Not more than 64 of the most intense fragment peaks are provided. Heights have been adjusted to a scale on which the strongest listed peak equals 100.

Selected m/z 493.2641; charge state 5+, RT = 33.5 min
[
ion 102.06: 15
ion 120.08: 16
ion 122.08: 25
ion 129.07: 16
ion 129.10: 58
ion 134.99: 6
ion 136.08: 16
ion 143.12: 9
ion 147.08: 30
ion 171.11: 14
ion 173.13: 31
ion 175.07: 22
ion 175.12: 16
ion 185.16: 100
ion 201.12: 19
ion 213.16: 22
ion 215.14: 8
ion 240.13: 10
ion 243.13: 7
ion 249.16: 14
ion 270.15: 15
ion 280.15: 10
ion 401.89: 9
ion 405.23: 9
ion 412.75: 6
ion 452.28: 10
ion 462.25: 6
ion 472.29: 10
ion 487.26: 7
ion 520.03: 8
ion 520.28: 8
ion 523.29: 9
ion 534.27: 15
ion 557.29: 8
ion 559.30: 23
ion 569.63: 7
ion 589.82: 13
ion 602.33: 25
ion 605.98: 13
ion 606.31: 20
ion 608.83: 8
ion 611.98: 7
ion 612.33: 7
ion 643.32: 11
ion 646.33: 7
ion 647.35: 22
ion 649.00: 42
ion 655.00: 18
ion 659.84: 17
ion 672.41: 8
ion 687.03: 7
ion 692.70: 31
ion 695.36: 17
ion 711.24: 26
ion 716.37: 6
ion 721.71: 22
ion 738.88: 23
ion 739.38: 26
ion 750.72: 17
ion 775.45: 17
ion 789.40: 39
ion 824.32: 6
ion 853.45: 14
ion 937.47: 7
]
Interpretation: VISSIEQKTSADGNEKKIEMVR
ID confidence: 99%
Runners-up: none close
Chemical formula: C103H180N30O37S; Monoisotopic mass: 2461.2846 Da; Matched intensity: 59%; Cleavages seen: 17 of 21; Protein: 14-3-3 protein gamma (YWHAG, P61981); Residues: 62-83; Protein's organism: Homo sapiens; Precursor neutral mass: 2461.284 Da; Order not fixed by the main ion series: V1-I2, G13-E15, M20-V21
Annotation: imm. E (102.06) | int SS-CO (147.08) | int IS-CO (173.13) | int SS (175.07) | y1 (175.12) | a2 (185.16) | int IS (201.12) | b2 (213.16) | int IE-CO (215.14) | int IE (243.13) | y10+++ (401.89) | y3 (405.23) | y7++ (452.28) | y4 (534.27) | y10++ (602.33) | b17+++ (605.98) | b17+++ M+1 (606.31) | y16+++ (611.98) | y5 (647.35) | y17+++ (655.00) | y11++ (659.84) | y18+++ (692.70) | y12++ (695.36) | y19+++ (721.71) | y13++ (738.88) | y13++ M+1 (739.38) | y20+++ (750.72) | y6 (775.45) | y14++ (789.40) | y15++ (853.45)

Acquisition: Taxon: Homo sapiens. Protease for the digest: trypsin. Which fragmentation method? HCD.